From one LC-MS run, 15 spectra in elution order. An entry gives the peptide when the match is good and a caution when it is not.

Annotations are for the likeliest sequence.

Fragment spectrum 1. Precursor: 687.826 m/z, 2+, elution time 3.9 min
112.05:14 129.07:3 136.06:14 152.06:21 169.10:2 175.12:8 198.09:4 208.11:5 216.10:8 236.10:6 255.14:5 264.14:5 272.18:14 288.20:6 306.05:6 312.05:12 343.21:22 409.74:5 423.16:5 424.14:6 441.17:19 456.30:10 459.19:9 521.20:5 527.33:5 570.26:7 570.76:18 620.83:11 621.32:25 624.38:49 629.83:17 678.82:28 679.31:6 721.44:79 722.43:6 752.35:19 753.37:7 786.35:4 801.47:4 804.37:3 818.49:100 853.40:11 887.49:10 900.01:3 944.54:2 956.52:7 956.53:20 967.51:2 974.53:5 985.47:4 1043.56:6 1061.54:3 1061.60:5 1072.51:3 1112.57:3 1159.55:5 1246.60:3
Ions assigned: {"175.12": "y1", "272.18": "y2", "343.21": "y3", "456.30": "y4", "527.33": "y5", "624.38": "y6", "721.44": "y7", "818.49": "y8", "409.74": "y8^2+", "985.47": "y9", "1072.51": "y10", "1159.55": "y11", "1246.60": "y12", "216.10": "b2", "255.14": "y2-17", "801.47": "y8-17", "974.53": "y10-98", "459.19": "b5-98", "678.82": "precursor-18^2+", "679.31": "precursor-17^2+"}
Hits: {"QSSSS[Phospho]PPPALAPR": "90%", "QSSS[Phospho]SPPPALAPR": "10%"}

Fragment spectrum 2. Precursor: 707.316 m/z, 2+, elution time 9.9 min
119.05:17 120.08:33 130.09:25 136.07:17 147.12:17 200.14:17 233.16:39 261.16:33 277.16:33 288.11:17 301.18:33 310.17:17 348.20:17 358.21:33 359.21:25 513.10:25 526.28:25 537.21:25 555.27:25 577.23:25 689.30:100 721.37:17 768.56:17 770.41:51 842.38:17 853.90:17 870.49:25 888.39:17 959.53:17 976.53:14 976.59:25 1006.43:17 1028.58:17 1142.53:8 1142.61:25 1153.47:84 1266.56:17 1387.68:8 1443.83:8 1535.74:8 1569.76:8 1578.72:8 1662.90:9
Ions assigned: {"147.12": "y1", "358.21": "y3", "577.23": "y8^2+", "1266.56": "y9", "261.16": "b2", "1153.47": "b8", "130.09": "y1-17", "233.16": "a2", "120.08": "imm F", "136.07": "imm Y"}
Hits: {"FLIY[Phospho]EYM[Oxidation]PNK": "80%", "FLIYEY[Phospho]M[Oxidation]PNK": "10%"}

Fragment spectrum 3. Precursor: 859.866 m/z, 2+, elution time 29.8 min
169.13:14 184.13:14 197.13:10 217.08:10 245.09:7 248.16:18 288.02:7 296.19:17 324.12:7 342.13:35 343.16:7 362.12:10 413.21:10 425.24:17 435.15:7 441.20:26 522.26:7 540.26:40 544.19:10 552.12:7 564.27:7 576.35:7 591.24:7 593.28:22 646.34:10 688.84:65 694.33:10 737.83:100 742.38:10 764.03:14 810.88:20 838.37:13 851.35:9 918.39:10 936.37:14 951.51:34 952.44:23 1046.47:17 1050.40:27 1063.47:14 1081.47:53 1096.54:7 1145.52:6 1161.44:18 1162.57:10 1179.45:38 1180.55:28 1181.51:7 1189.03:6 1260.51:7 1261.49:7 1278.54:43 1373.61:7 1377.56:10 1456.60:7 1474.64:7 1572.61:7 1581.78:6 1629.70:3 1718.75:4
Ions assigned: {"248.16": "y2", "936.37": "y8", "1050.40": "y9", "1179.45": "y10", "1278.54": "y11", "1474.64": "y13", "737.83": "y13^2+", "342.13": "b3", "441.20": "b4", "540.26": "b5", "1572.61": "b14", "593.28": "y5-98", "694.33": "y6-98", "952.44": "y9-98", "1081.47": "y10-98", "1161.44": "y10-18", "1180.55": "y11-98", "1260.51": "y11-18", "1261.49": "y11-17", "688.84": "y13-98^2+", "324.12": "b3-18", "522.26": "b5-18", "217.08": "a2", "810.88": "precursor-98^2+", "851.35": "precursor-17^2+", "296.19": "internal PVV", "425.24": "internal EPVV"}
Hits: {"DEPVVENGSTFS[Phospho]ETK": "80%", "DEPVVENGSTFSET[Phospho]K": "15%"}

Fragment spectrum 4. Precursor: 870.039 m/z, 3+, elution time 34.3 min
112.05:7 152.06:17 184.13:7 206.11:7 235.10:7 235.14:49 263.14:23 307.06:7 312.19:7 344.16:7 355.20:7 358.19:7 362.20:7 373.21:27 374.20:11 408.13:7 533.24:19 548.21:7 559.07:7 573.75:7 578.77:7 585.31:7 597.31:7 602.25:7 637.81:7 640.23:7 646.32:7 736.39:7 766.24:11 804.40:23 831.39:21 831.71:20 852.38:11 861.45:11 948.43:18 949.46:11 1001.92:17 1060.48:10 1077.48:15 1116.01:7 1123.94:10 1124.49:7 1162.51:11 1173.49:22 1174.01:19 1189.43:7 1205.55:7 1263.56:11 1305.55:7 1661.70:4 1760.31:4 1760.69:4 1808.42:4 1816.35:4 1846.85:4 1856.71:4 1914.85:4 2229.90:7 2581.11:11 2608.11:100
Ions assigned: {"373.21": "y3", "533.24": "y4", "646.32": "y5", "804.40": "y7", "1077.48": "y10", "1001.92": "y18^2+", "1123.94": "y20^2+", "1173.49": "y21^2+", "263.14": "b2", "1162.51": "b10", "1263.56": "b11", "355.20": "y3-18", "1060.48": "y10-17", "573.75": "y11-98^2+", "2229.90": "y20-17", "1124.49": "y21-98^2+", "235.14": "a2"}
Hits: {"YVVDEPSKDETTS[Phospho]ESGSALC[Carbamidomethyl]PEK": "70%", "YVVDEPSKDETT[Phospho]SESGSALC[Carbamidomethyl]PEK": "20%", "YVVDEPSKDET[Phospho]TSESGSALC[Carbamidomethyl]PEK": "5%"}

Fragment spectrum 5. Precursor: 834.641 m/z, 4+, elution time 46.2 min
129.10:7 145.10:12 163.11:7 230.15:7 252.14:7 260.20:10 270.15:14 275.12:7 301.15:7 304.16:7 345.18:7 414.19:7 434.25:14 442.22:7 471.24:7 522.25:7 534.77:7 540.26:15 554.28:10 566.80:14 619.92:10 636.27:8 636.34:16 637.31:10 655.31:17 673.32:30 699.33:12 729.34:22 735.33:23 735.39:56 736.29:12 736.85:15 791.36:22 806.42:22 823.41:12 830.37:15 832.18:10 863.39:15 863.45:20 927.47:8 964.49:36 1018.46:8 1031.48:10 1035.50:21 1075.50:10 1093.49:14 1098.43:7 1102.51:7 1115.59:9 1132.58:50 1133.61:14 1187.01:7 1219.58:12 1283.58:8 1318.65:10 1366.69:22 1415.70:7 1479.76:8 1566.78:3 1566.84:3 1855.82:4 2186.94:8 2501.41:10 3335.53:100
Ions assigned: {"260.20": "y2", "434.25": "y4", "735.39": "y7", "806.42": "y8", "863.45": "y9", "964.49": "y10", "1132.58": "y12", "566.80": "y12^2+", "1366.69": "y14", "1479.76": "y15", "1566.78": "y16", "823.41": "y24^3+", "230.15": "b2", "345.18": "b3", "735.33": "b20^3+", "791.36": "b22^3+", "129.10": "y1-18", "673.32": "b7-98", "1075.50": "b11-98", "699.33": "b14-98^2+", "2186.94": "b20-17", "1093.49": "b20-18^2+", "830.37": "precursor-17^4+", "3335.53": "precursor", "270.15": "internal PAT", "301.15": "internal ATGA", "540.26": "internal PAYAH"}
Hits: {"KTDGSTT[Phospho]PAYAHGQHHSIFSPATGAVSDSSLK": "55%", "KTDGS[Phospho]TTPAYAHGQHHSIFSPATGAVSDSSLK": "25%", "KTDGST[Phospho]TPAYAHGQHHSIFSPATGAVSDSSLK": "15%"}

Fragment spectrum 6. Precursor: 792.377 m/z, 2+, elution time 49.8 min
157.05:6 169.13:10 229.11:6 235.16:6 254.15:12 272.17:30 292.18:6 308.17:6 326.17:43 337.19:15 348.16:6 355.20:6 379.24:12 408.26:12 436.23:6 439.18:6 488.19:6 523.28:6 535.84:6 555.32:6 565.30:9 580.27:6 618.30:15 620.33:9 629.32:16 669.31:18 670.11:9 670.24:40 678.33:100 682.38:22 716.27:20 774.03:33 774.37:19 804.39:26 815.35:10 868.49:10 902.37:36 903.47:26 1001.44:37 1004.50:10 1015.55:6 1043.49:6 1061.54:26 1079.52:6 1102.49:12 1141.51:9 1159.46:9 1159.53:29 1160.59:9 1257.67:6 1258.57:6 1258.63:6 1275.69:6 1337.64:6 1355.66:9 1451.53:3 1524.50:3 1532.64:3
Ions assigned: {"272.17": "y2", "439.18": "y3", "716.27": "y5", "815.35": "y6", "902.37": "y7", "1001.44": "y8", "1102.49": "y9", "1159.53": "y10", "580.27": "y10^2+", "1258.57": "y11", "1355.66": "y12", "678.33": "y12^2+", "326.17": "b3", "682.38": "b7", "868.49": "b9", "618.30": "y5-98", "804.39": "y7-98", "903.47": "y8-98", "1004.50": "y9-98", "1061.54": "y10-98", "1141.51": "y10-18", "1160.59": "y11-98", "1257.67": "y12-98", "1337.64": "y12-18", "629.32": "y12-98^2+", "669.31": "y12-18^2+", "565.30": "b6-18"}
Hits: {"EVPVGTVSVYNS[Phospho]PR": "99%"}

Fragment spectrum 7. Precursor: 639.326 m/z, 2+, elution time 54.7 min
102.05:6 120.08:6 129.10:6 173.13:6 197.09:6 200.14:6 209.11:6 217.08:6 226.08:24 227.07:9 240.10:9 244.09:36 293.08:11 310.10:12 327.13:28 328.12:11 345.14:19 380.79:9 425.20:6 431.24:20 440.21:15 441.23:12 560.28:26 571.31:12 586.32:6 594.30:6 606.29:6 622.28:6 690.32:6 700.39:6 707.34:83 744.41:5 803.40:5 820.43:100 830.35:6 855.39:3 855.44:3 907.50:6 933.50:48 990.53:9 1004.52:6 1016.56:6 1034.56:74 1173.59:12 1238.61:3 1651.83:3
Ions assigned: {"431.24": "y3", "560.28": "y4", "707.34": "y5", "820.43": "y6", "933.50": "y7", "1034.56": "y8", "244.09": "b2", "345.14": "b3", "571.31": "b5", "690.32": "y5-17", "803.40": "y6-17", "1016.56": "y8-18", "226.08": "b2-18", "227.07": "b2-17", "327.13": "b3-18", "440.21": "b4-18", "102.05": "imm E"}
Hits: {"NETILFEQQR": "99%"}

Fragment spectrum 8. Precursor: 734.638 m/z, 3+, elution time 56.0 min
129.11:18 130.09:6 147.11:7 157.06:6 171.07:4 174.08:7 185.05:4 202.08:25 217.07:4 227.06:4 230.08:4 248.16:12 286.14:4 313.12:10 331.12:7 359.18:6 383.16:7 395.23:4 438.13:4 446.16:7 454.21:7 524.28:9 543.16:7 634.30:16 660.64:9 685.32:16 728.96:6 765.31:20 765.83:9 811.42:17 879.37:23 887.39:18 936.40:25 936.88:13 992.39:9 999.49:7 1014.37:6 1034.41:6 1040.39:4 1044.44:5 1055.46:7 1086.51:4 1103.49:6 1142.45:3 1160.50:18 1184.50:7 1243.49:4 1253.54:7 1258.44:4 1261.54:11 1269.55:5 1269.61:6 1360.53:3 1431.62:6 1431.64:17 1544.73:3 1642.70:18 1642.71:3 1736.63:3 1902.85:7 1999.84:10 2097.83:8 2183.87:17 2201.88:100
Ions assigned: {"147.11": "y1", "248.16": "y2", "524.28": "y4", "1258.44": "y10", "765.31": "y13^2+", "1642.70": "y14", "879.37": "y15^2+", "936.40": "y16^2+", "1044.44": "y18^2+", "331.12": "b3", "130.09": "y1-17", "1160.50": "y10-98", "1261.54": "y11-98", "1431.64": "y13-98", "1544.73": "y14-98", "887.39": "y16-98^2+", "1902.85": "y17-98", "992.39": "y17-17^2+", "185.05": "b2-17", "313.12": "b3-18", "543.16": "b5-17", "174.08": "a2", "728.96": "precursor-17^3+", "2201.88": "precursor", "286.14": "internal DLG"}
Hits: {"NSENDLGITGS[Phospho]HEEDFETK": "90%", "NSENDLGIT[Phospho]GSHEEDFETK": "10%"}

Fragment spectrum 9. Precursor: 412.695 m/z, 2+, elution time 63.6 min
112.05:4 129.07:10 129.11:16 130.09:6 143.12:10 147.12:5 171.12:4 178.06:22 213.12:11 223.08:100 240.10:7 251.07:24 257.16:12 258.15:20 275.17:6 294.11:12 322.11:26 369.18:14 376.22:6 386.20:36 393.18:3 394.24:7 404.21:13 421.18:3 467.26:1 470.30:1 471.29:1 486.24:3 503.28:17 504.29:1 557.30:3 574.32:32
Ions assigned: {"275.17": "y2", "503.28": "y4", "369.18": "y6^2+", "322.11": "b3", "130.09": "y1-17", "257.16": "y2-18", "258.15": "y2-17", "294.11": "a3"}
Hits: {"SSM[Oxidation]EVQK": "85%"}

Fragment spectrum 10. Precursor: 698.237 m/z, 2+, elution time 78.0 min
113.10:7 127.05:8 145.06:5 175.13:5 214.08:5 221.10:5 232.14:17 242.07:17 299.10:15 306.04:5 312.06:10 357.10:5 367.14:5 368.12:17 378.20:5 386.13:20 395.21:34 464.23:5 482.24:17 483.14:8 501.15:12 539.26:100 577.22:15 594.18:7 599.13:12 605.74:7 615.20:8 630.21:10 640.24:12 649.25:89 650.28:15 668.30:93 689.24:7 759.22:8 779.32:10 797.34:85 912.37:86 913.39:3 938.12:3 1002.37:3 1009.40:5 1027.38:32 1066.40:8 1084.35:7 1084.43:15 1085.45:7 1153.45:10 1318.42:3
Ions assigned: {"232.14": "y2", "395.21": "y3", "482.24": "y4", "539.26": "y5", "668.30": "y6", "797.34": "y7", "912.37": "y8", "1027.38": "y9", "1084.43": "y10", "145.06": "b2", "312.06": "b3", "599.13": "b6", "464.23": "y4-18", "650.28": "y6-18", "779.32": "y7-18", "1009.40": "y9-18", "1066.40": "y10-18", "1153.45": "y11-98", "577.22": "y11-98^2+", "605.74": "y12-98^2+", "214.08": "b3-98", "386.13": "b5-98", "501.15": "b6-98", "630.21": "b7-98", "649.25": "precursor-98^2+", "689.24": "precursor-18^2+"}
Hits: {"SGS[Phospho]GDDEEGSYGR": "98%"}

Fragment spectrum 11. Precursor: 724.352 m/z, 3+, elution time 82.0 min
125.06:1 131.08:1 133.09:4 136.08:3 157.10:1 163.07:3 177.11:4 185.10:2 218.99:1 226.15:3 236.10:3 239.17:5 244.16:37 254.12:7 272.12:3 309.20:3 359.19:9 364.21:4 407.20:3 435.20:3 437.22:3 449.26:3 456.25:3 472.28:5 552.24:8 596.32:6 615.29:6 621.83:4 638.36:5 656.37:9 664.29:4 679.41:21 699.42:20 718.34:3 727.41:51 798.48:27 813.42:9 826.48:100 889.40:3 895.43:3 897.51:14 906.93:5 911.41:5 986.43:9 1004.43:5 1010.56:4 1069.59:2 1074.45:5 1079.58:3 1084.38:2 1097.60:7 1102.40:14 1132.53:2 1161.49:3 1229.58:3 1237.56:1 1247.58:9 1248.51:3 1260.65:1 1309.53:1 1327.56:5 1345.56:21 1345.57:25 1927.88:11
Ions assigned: {"244.16": "y2", "359.19": "y3", "472.28": "y4", "1074.45": "y9", "1161.49": "y10", "1248.51": "y11", "1345.57": "y12", "456.25": "b4", "656.37": "b6", "727.41": "b7", "364.21": "b7^2+", "826.48": "b8", "1010.56": "b10", "1097.60": "b11", "1260.65": "b12", "906.93": "b17^2+", "1927.88": "b18", "813.42": "y8-98", "1247.58": "y12-98", "1327.56": "y12-18", "664.29": "y12-18^2+", "638.36": "b6-18", "1079.58": "b11-18", "621.83": "b12-18^2+", "699.42": "a7", "798.48": "a8", "1069.59": "a11", "718.34": "precursor-18^3+", "254.12": "internal PSS-18", "272.12": "internal PSS", "136.08": "imm Y"}
Hits: {"GRLELSAVPSSYSS[Phospho]GQLDPK": "50%", "GRLELSAVPSSYS[Phospho]SGQLDPK": "35%", "GRLELSAVPSSY[Phospho]SSGQLDPK": "15%"}

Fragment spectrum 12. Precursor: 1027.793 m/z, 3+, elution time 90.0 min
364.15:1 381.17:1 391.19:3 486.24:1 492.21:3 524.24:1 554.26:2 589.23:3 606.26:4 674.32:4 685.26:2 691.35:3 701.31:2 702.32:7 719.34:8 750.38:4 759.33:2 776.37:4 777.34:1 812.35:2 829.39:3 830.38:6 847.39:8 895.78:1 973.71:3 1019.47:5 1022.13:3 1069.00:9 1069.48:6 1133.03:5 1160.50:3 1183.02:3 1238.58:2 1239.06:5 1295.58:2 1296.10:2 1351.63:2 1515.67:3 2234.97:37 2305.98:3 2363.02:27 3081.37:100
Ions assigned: {"391.19": "y3", "554.26": "y4", "750.38": "y6", "1160.50": "y9", "1069.48": "y18^2+", "2234.97": "y19", "2305.98": "y20", "2363.02": "y21", "1238.58": "y22^2+", "1295.58": "y23^2+", "364.15": "b3", "492.21": "b4", "606.26": "b5", "719.34": "b6", "776.37": "b7", "847.39": "b8", "1515.67": "y13-17", "1069.00": "y19-98^2+", "1133.03": "y21-98^2+", "589.23": "b5-17", "701.31": "b6-18", "702.32": "b6-17", "759.33": "b7-17", "829.39": "b8-18", "830.38": "b8-17", "1022.13": "precursor-17^3+", "3081.37": "precursor"}
Hits: {"FSEQNIGAPPSYEEAVSDSRS[Phospho]PVYSER": "70%", "FSEQNIGAPPSYEEAVSDS[Phospho]RSPVYSER": "15%"}

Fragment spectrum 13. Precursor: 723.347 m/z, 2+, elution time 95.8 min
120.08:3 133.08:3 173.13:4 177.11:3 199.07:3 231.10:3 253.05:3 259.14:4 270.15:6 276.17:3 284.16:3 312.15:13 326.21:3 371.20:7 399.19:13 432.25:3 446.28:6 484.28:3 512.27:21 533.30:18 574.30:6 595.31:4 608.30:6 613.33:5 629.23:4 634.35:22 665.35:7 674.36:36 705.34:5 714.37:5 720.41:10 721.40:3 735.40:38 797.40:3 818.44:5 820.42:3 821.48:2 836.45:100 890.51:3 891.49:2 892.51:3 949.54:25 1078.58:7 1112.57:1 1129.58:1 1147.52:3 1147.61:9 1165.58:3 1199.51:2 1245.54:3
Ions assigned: {"276.17": "y2", "533.30": "y5", "634.35": "y6", "735.40": "y7", "836.45": "y8", "949.54": "y9", "1078.58": "y10", "259.14": "y2-17", "818.44": "y8-18", "1147.61": "y11-98", "574.30": "y11-98^2+", "270.15": "b3-98", "399.19": "b4-98", "512.27": "b5-98", "714.37": "b7-98", "173.13": "a2", "674.36": "precursor-98^2+"}
Hits: {"SLS[Phospho]ELTTTSGLTR": "90%", "S[Phospho]LSELTTTSGLTR": "5%"}

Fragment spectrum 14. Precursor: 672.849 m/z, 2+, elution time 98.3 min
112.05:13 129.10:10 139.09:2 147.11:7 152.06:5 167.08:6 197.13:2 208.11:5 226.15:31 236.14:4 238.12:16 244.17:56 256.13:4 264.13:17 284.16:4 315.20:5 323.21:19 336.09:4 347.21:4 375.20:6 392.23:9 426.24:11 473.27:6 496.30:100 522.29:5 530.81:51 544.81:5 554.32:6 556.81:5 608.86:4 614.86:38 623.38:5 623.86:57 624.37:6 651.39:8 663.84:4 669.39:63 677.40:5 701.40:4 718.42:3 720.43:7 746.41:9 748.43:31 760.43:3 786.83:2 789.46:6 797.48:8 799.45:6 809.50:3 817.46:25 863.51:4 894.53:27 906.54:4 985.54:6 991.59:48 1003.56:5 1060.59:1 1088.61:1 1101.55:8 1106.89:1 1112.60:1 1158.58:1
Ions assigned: {"147.11": "y1", "244.17": "y2", "315.20": "y3", "473.27": "y5", "669.39": "y7", "797.48": "y8", "894.53": "y9", "991.59": "y10", "496.30": "y10^2+", "1158.58": "y11", "1101.55": "b11", "226.15": "y2-18", "554.32": "y6-18", "651.39": "y7-18", "530.81": "y11-98^2+", "256.13": "b3-98", "336.09": "b3-18", "1003.56": "b11-98", "623.86": "precursor-98^2+", "663.84": "precursor-18^2+", "197.13": "internal PV", "323.21": "internal PPK"}
Hits: {"VSS[Phospho]PPKPVSAAPK": "99%"}

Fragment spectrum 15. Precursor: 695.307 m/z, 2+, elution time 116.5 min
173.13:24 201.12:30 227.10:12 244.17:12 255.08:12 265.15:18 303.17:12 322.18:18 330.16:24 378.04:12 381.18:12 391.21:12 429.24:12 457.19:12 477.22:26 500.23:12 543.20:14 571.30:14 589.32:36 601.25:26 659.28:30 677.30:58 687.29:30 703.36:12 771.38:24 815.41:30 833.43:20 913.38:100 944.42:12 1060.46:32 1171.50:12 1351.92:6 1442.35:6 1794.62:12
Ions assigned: {"322.18": "y2", "687.29": "y5", "913.38": "y7", "457.19": "y7^2+", "1060.46": "y8", "201.12": "b2", "330.16": "b3", "391.21": "y3-98", "589.32": "y5-98", "815.41": "y7-98", "1171.50": "y9-18", "173.13": "a2", "227.10": "internal PE"}
Hits: {"SLEFPEPTS[Phospho]FR": "98%"}

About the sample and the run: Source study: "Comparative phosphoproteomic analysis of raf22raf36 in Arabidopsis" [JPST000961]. The sample was obtained from Arabidopsis thaliana. Proteolysis: trypsin. Which instrument? TripleTOF 5600.